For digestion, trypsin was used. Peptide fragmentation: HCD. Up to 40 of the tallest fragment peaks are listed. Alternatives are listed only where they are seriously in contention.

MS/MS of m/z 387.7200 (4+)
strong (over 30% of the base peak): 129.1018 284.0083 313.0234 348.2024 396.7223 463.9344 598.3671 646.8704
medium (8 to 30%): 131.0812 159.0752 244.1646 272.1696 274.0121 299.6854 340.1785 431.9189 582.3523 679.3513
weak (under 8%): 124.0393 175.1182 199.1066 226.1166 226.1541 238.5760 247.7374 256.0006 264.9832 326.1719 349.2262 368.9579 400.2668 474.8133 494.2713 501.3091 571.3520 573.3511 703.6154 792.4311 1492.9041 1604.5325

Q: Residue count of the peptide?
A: Its length is 14 residues.

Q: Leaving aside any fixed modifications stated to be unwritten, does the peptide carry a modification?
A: No, nothing to report.

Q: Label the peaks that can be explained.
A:
131.0812 a2
159.0752 b2
175.1182 y1
272.1696 y2
299.6854 y5^2
348.2024 y12^4
400.2668 y3
463.9344 y12^3
501.3091 y4
573.3511 y10-H2O^2
582.3523 y10^2
598.3671 y5
646.8704 y11^2
679.3513 int(PEARPQ)

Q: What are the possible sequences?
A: ASPEARPQIPTKPR, very high